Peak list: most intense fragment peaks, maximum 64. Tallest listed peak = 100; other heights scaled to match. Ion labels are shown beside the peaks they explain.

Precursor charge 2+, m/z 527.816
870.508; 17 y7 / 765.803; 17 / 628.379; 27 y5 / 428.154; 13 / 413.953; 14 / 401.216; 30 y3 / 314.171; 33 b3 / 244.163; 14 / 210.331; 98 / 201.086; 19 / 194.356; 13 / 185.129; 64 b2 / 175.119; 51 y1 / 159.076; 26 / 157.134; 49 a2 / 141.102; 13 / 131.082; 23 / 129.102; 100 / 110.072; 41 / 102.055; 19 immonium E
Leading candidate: LAEIVKPER
Match confidence: 0.98
Modified residues: none
Share of listed intensity explained: 43%
Bonds covered: 5 of 8
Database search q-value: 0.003
Source protein: Ribosome-binding ATPase YchF (ychF, Q0K6G9)
Taxon: Cupriavidus necator
Order not shown by the fragments: L1-A2, V5-K6, P7-E8

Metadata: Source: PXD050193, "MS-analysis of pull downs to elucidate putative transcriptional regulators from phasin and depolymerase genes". This sample is of Cupriavidus necator H16 origin. The sample: strain: Re2058/pCB113 (derived from H16); material: promoter pull-down eluate from crude protein extract; medium: mineral salts medium with canola oil and urea; treatment: promoter DNA pull-down. Protease used: trypsin. MS instrument: Q Exactive HF. Charge deconvolution was applied to those fragments whose charge was readable.